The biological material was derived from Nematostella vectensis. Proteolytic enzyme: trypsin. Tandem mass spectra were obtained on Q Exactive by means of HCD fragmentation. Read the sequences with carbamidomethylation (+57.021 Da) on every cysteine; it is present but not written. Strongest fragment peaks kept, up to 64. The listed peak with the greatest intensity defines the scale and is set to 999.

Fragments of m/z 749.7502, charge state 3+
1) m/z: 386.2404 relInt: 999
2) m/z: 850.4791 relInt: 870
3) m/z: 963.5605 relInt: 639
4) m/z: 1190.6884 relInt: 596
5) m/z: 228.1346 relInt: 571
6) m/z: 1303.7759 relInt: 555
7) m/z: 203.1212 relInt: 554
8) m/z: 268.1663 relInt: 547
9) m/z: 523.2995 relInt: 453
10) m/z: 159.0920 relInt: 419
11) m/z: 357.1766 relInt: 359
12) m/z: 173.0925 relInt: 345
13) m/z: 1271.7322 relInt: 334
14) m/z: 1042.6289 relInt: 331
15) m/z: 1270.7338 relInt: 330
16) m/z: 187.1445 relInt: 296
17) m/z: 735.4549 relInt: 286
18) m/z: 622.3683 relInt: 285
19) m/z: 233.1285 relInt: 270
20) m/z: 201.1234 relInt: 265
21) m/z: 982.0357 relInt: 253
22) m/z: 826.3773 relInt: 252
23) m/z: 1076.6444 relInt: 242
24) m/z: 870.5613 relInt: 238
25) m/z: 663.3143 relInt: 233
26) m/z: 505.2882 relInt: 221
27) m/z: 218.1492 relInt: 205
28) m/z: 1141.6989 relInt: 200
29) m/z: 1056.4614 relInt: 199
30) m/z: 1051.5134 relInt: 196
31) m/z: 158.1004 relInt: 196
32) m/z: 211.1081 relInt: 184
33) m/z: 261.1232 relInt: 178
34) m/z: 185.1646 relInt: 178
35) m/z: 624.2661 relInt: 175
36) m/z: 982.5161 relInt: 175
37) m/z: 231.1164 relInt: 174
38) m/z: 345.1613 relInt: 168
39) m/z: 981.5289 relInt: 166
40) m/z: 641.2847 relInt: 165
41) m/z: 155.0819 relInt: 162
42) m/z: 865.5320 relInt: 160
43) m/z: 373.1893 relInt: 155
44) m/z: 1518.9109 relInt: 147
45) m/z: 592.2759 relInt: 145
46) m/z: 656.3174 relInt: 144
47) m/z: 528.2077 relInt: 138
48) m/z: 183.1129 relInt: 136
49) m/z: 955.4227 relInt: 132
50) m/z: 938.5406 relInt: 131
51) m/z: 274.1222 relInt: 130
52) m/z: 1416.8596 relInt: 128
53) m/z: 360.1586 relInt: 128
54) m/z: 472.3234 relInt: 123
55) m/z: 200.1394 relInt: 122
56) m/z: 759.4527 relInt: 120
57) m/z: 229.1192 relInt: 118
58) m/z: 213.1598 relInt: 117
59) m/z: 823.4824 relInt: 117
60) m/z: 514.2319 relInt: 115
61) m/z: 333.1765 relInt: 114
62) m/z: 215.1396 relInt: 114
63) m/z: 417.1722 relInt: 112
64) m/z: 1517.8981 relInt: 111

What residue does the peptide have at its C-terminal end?
The residue is lysine (K).

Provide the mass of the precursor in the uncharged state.
2246.229 Da = 3 × (m/z − 1.00728).

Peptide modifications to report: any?
The answer is no.

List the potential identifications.
ATISNDGATIINLLDIVHPAAK
Conf.: 0.99
Not ruled out: nothing close

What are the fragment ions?
218.15 -> y2; 386.24 -> y4; 523.30 -> y5; 622.37 -> y6; 735.45 -> y7; 850.48 -> y8; 963.56 -> y9; 1076.64 -> y10; 1190.69 -> y11; 1303.78 -> y12; 1416.86 -> y13; 1517.90 -> y14; 759.45 -> y14++; 823.48 -> y16++; 981.53 -> y19++; 173.09 -> b2; 200.14 -> y2-H2O; 201.12 -> y2-NH3; 155.08 -> b2-H2O; 268.17 -> b3-H2O; 641.28 -> b7-H2O; 185.16 -> internal-IV-CO; 187.14 -> internal-TI-CO; 213.16 -> internal-IV; 215.14 -> internal-TI; 228.13 -> internal-IN; 229.12 -> internal-LD; 982.04 -> y19++ isotope; 1518.91 -> y14 isotope

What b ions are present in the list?
b2.

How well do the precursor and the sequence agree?
The calculated value is m/z 749.7496, and the resulting error is +0.8 ppm.

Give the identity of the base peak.
m/z 386.2404 is due to y4, that is, the last 4 residues (PAAK), charge 1+.